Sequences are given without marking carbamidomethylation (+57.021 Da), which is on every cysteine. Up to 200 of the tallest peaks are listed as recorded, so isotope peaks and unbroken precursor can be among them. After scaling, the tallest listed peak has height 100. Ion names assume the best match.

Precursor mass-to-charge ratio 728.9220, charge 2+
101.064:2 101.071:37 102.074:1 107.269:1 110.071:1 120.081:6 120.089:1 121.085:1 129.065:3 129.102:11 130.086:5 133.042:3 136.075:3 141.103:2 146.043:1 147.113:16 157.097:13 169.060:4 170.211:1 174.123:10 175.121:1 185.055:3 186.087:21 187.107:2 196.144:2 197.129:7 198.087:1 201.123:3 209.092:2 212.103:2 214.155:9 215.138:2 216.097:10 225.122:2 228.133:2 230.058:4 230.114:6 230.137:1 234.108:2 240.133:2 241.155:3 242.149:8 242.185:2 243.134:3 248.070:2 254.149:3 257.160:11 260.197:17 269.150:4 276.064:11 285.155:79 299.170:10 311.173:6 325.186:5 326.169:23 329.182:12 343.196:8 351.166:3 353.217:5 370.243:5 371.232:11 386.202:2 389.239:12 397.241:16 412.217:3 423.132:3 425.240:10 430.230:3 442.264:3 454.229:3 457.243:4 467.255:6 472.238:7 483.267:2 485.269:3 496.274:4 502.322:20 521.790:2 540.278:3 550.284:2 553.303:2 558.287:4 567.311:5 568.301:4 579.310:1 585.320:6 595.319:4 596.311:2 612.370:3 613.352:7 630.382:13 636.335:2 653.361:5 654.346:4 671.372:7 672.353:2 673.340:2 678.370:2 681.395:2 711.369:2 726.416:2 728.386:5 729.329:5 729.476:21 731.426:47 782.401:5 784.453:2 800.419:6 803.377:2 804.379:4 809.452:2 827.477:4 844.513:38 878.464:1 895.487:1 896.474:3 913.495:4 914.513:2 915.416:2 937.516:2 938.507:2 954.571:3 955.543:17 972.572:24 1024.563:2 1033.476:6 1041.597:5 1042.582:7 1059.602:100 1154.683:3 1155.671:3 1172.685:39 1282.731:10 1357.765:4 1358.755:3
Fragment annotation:
y1: 147.11
y2: 260.20
y3: 389.24
y4: 502.32
y5: 630.38
y6: 731.43
y7: 844.51
y8: 972.57
y9: 1059.60
y10: 1172.69
y12: 1357.77
b2: 157.10
b3: 285.16
b5: 485.27
b7: 726.42
y1-NH3: 130.09
y2-H2O: 242.19
y3-H2O: 371.23
y5-H2O: 612.37
y5-NH3: 613.35
y8-NH3: 955.54
y9-H2O: 1041.60
y9-NH3: 1042.58
y9-NH3++: 521.79
y10-H2O: 1154.68
y11-H2O: 1282.73
b5-H2O: 467.26
b6-H2O: 595.32
b8-H2O: 809.45
b9-H2O: 937.52
a2: 129.10
a3: 257.16
int GQ: 186.09
int LT-H2O: 197.13
int SQ-H2O: 198.09
int LS: 201.12
int TQ-H2O: 212.10
int QL-CO: 214.16
int LT: 215.14
int SQ: 216.10
int LE-H2O: 225.12
int TQ: 230.11
int QL: 242.15
int LE: 243.13
int GQL: 299.17
int QLS-H2O: 311.17
int QLT-H2O: 325.19
int QLS: 329.18
int QLT: 343.20
int GQLS: 386.20
int SQLT: 430.23
int LSQL: 442.26
int QLSQ: 457.24
int TQLE: 472.24
immonium Q: 101.07
immonium Q iso1: 102.07
Likeliest peptide: VGQLSQLTQLELK
Match confidence: 99%
Other possibilities: -
Modifications: none | Calculated mass: 1455.8297 Da | Explained intensity: 70% | Cleavages seen: 12 of 12 | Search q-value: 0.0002 | Order taken from the database: none

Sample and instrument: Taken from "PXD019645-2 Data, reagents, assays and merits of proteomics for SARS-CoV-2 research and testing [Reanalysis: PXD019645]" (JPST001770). Proteolysis: trypsin. Which instrument? Orbitrap Fusion Lumos.